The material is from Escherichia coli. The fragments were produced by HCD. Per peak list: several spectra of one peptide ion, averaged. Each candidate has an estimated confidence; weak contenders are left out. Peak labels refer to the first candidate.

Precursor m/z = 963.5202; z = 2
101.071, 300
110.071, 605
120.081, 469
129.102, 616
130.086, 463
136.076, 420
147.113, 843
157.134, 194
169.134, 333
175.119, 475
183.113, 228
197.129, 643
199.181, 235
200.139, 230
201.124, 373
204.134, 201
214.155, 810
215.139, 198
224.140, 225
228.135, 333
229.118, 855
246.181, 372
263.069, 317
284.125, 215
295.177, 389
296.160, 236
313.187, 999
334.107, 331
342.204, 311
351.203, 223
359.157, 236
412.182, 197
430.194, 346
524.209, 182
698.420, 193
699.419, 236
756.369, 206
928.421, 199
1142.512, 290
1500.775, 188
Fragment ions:
  147.113 y1
  246.181 y2
  1500.775 y14
  313.187 b3
  129.102 y1-H2O
  130.086 y1-NH3
  224.140 b2-H2O
  295.177 b3-H2O
  296.160 b3-NH3
  101.071 a1
  214.155 a2
  201.124 internal DL-CO
  229.118 internal DL
  110.071 imm(H)
  120.081 imm(F)
Suggested sequence: QLAIGAEEHFTGVVDLVK
How sure: 0.60